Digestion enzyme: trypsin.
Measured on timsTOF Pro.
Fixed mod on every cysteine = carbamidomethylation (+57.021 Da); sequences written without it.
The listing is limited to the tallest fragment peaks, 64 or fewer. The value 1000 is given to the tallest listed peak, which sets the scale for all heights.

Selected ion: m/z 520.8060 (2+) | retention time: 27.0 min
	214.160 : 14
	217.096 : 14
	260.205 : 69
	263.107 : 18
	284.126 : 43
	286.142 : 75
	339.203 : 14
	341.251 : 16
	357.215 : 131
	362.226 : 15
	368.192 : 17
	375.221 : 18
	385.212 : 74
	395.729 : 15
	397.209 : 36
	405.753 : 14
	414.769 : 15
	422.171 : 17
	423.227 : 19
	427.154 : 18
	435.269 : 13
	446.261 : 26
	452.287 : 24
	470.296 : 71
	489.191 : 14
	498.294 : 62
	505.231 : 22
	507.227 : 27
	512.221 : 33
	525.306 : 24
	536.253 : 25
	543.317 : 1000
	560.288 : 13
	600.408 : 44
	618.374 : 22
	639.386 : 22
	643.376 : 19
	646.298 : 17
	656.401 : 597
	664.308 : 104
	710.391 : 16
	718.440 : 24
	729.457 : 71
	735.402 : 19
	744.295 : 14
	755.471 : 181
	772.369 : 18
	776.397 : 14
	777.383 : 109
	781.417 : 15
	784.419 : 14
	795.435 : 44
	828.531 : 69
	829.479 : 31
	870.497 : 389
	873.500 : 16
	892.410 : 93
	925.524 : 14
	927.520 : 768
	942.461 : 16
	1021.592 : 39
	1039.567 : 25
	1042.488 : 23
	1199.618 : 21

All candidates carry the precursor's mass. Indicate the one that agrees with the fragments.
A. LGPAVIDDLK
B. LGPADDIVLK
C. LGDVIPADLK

C, i.e. LGDVIPADLK. The counts of b and y ions that match are 5 for A, 4 for B and 11 for C.

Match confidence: confident
Peaks accounted for: 375.221 y3; 446.261 y4; 543.317 y5; 656.401 y6; 755.471 y7; 870.497 y8; 927.520 y9; 286.142 b3; 385.212 b4; 498.294 b5; 781.417 b8; 357.215 y3-18; 525.306 y5-18; 284.126 PAD internal; 397.209 IPAD internal
Probably co-isolated: FDLELDCK (2+), giving 422.171 y3; 505.231 b4; 777.383 y6; 892.410 y7